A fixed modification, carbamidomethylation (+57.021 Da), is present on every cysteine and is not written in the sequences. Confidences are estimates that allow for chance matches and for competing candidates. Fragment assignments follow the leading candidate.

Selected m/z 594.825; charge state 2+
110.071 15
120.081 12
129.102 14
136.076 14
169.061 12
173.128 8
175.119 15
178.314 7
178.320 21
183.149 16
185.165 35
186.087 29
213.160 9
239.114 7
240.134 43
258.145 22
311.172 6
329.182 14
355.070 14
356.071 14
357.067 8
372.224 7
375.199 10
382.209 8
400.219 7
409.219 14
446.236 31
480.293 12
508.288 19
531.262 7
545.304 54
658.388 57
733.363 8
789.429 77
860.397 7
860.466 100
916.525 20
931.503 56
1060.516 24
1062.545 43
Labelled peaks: y1 +R 175.12; y3 +AE 375.20; y4 +A 446.24; y5 +V 545.30; y6 +L 658.39; y7 +M 789.43; y8 +A 860.47; y9 +A 931.50; b3 +GSL 258.15; b4 +A 329.18; b5 +A 400.22; b6 +M 531.26; b3-H2O 240.13; b4-H2O 311.17; b5-H2O 382.21; a5 372.22; int(LV-CO) 185.17; int(LV) 213.16
ID: GSLAAMLVAAER
Match probability: 75%
Close rivals: GSLAAMIVAAER 25%
Measured neutral mass: 1187.635 Da

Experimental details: The sample: organism: Homo sapiens; method: Orbitrap Fusion Lumos, trypsin digest, EThcD. The enzyme used for digestion was trypsin. The method of fragmentation was HCD.